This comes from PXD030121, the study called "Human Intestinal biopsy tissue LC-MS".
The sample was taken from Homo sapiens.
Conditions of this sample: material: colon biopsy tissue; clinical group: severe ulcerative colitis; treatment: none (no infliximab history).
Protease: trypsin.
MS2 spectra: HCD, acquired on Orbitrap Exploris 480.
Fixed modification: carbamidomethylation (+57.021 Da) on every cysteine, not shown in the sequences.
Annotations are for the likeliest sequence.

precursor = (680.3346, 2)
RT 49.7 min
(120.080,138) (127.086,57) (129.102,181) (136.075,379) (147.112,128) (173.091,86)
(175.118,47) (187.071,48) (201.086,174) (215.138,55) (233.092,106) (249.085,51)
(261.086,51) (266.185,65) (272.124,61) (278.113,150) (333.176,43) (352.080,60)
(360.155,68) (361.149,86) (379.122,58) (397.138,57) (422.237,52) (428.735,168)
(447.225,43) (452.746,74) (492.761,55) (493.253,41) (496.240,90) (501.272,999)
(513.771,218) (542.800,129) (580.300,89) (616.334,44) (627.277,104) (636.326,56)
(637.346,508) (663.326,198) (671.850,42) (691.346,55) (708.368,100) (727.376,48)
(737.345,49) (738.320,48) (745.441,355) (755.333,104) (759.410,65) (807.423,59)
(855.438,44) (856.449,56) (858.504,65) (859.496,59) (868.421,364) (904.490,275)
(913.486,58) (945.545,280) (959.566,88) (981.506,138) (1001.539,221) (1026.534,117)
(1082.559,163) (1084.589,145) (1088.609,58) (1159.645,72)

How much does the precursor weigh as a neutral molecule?
1358.655 Da; that is (m/z − 1.00728) times 2.

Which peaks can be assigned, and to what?
147.112,y1
333.176,y3
496.240,y4
627.277,y5
755.333,y6
868.421,y7
981.506,y8
1082.559,y9
278.113,b2
129.102,y1-H2O
261.086,b2-NH3
361.149,b3-H2O
136.075,immonium Y

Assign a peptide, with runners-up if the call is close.
YNTILQMYGEK
Estimated confidence: 99%

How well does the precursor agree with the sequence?
m/z calculated: 680.3343. Resulting error: +0.4 ppm.

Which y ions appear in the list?
y1, y3, y4, y5, y6, y7, y8 and y9.